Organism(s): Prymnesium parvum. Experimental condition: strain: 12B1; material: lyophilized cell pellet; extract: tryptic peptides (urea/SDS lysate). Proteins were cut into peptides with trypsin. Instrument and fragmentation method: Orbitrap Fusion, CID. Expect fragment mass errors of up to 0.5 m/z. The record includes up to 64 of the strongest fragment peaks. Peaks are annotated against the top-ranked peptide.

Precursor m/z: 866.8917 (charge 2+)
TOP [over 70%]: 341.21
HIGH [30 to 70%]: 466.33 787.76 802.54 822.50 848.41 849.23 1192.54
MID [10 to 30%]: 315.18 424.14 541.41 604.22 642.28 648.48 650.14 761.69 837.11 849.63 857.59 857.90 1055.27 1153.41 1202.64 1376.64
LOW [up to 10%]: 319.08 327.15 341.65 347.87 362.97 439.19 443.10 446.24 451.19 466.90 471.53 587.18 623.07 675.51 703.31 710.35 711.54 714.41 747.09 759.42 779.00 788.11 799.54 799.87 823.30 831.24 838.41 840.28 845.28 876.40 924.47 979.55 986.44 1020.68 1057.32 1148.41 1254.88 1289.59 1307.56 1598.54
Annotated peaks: [(315.18, "y3"), (541.41, "y5"), (642.28, "y6"), (779.00, "y16-H2O 2+"), (787.76, "y16 2+"), (857.59, "y9"), (857.90, "precursor-H2O 2+"), (876.40, "b9"), (986.44, "y10"), (1020.68, "b11"), (1192.54, "b13"), (1202.64, "y12"), (1376.64, "y14")]
Hits:
* SAPTSSSEEGSATPEPAK (high)
Elemental formula: C70H113N19O32 | Precursor error: -6.4 ppm | Bond coverage: 9 of 17 | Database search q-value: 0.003 | Protein: 5'-nucleotidase (AB1Y20_014542, A0AB34IDD7) | Position in protein: 62-79 | Protein's organism: Prymnesium parvum | Cleavage: one end was not made by the enzyme